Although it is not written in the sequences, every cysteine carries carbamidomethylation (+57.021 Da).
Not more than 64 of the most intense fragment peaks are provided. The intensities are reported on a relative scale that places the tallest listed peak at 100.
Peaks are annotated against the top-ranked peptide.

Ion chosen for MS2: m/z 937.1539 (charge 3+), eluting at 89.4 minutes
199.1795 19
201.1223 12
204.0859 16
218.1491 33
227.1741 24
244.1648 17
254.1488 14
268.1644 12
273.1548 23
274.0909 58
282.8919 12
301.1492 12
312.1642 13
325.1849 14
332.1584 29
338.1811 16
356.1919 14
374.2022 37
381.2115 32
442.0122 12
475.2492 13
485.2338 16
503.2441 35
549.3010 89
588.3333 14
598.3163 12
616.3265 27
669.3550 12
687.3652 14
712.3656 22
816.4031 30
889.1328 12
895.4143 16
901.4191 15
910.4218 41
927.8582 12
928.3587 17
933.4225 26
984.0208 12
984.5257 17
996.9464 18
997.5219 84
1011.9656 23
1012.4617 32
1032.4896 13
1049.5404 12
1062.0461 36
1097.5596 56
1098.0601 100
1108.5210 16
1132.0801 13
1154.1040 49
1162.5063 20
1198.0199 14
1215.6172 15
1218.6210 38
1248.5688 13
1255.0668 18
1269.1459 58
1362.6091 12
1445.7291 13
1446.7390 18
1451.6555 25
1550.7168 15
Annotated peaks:
y_2-NH3: 201.1223
y_2: 218.1491
b_3: 273.1548
int(YPA): 332.1584
b_4-H2O: 356.1919
b_4: 374.2022
y_3: 381.2115
a_5: 475.2492
b_5-H2O: 485.2338
b_5: 503.2441
y_5: 549.3010
a_6: 588.3333
b_6-H2O: 598.3163
b_6: 616.3265
b_7-H2O: 669.3550
b_7: 687.3652
y_6: 712.3656
b_8: 816.4031
y_24+++: 889.1328
b_19++: 984.0208
b_19++ iso1: 984.5257
y_18++: 997.5219
b_20++: 1049.5404
y_19++: 1062.0461
y_20++: 1097.5596
y_20++ iso1: 1098.0601
y_21++: 1154.1040
y_22++: 1218.6210
y_23++: 1269.1459
Likeliest peptide: SGKTELAEPIAVRPTSETVMYPAYAK [90%]
Modified residues: none | Elemental formula: C125H201N31O40S | Calculated mass: 2808.4368 Da | Mass error: +1.1 ppm | Backbone bonds with an ion: 12 of 25 | Protein match: Bifunctional glutamate/proline--tRNA ligase (EPRS1, A0A671YUF6) | Position in protein: 1270-1295 | Organism: Sparus aurata | Precursor neutral mass: 2808.440 Da | Order taken from the database: S1-G2, P9-V19, P22-A23, A25-K26

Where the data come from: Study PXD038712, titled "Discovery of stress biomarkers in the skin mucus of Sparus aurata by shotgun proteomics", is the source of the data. Taxonomy: Sparus aurata. Experimental condition: material: skin mucus; treatment: hypoxia. Proteolysis: trypsin. The peptides were measured on Q Exactive.